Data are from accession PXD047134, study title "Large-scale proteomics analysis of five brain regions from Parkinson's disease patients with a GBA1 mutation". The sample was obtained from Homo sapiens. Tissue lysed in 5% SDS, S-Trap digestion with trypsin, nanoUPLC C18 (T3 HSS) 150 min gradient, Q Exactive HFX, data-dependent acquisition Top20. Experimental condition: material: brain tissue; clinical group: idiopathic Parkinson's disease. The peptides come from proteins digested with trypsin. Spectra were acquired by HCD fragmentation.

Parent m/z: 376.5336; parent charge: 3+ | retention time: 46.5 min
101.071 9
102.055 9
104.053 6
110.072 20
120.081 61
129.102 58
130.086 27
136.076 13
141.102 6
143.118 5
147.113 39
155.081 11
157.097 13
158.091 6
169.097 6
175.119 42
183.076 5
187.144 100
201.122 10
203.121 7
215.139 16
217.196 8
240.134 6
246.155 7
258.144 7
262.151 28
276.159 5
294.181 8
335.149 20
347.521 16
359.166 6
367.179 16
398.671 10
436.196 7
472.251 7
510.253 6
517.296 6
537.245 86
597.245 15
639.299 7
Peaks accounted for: 147.113 -> y1 +K, 517.296 -> y4 +EQI, 472.251 -> y8++, 347.521 -> y9+++ +P, 129.102 -> y1-H2O, 130.086 -> y1-NH3, 157.097 -> a2, 240.134 -> PAA internal, 101.071 -> immonium Q, 102.055 -> immonium E, 110.072 -> immonium H, 120.081 -> immonium F
Peptide call: SPAAFHEQIK - 90%
Mods: none | Molecular formula: C51H78N14O15 | Calculated mass: 1126.5771 Da | Mass error: +1.6 ppm | Cleavages seen: 4 of 9 | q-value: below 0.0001 | Species: Homo sapiens